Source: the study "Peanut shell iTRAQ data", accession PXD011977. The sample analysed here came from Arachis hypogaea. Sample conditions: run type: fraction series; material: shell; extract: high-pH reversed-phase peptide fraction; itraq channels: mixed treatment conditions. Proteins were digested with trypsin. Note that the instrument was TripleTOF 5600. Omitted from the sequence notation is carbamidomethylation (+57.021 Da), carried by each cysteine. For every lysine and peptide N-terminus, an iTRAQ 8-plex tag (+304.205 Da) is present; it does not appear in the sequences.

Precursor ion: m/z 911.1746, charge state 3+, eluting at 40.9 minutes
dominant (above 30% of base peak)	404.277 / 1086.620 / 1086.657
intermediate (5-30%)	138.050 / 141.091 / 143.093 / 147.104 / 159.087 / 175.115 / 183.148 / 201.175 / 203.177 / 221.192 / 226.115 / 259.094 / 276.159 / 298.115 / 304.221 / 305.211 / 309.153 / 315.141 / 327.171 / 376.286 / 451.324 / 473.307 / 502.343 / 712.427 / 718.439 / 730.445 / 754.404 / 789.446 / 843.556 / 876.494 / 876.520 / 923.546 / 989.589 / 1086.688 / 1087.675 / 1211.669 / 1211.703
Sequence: VPQTIWQEGSNTPLSASEIITR
Certainty: 85%
Formula: C113[13C]7H195N32[15N]O39
Monoisotopic mass: 2730.4495 Da
Intensity explained: 39%
Bonds covered: 6 of 21
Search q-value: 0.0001
From protein: O-methyltransferase domain-containing protein (Ahy_A10g048463, A0A445B5B1)
Organism: Arachis hypogaea
Stretches of unproven order: P2-T4, I5-T12, P13-L14, A16-E18, I19-R22
Peaks accounted for: y4 at 502.343; y7 at 789.446; y8 at 876.494; y10 at 1086.620; b1 at 404.277; b4 at 730.445; b4-H2O at 712.427; a1 at 376.286